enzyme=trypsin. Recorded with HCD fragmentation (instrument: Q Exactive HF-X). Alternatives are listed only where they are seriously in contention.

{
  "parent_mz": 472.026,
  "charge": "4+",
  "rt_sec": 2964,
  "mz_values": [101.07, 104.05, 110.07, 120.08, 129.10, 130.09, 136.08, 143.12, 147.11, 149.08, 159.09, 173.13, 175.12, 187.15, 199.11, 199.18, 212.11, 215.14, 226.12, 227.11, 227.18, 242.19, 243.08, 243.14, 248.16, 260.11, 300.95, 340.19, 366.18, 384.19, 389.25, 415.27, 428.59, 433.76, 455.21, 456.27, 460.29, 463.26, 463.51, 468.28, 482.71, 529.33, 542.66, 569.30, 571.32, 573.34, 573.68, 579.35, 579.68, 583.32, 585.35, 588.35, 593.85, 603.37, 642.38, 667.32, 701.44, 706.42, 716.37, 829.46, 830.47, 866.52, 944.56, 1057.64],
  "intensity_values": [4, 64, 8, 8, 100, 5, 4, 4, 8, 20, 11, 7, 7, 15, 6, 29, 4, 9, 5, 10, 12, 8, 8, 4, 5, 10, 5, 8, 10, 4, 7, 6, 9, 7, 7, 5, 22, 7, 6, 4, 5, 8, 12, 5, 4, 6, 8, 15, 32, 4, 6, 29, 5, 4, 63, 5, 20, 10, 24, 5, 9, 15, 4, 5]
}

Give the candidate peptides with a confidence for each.
MQTLKPEIDKLQALTR
Confidence in the match: firm, 99%
Lower-ranked matches: none in contention

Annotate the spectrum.
| m/z | ion |
|---|---|
| 175.12 | y1 |
| 389.25 | y3 |
| 460.29 | y4 |
| 588.35 | y5 |
| 701.44 | y6 |
| 415.27 | y7++ |
| 944.56 | y8 |
| 529.33 | y9++ |
| 593.85 | y10++ |
| 642.38 | y11++ |
| 428.59 | y11+++ |
| 706.42 | y12++ |
| 542.66 | y14+++ |
| 585.35 | y15+++ |
| 260.11 | b2 |
| 571.32 | y5-NH3 |
| 243.08 | b2-NH3 |
| 340.19 | int(PEI) |
| 583.32 | int(PEIDK) |
| 101.07 | imm Q |
| 104.05 | imm M |

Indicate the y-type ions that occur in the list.
y1, y3, y4, y5, y6, y7, y8, y9, y10, y11, y12, y14 and y15.

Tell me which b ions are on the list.
b2.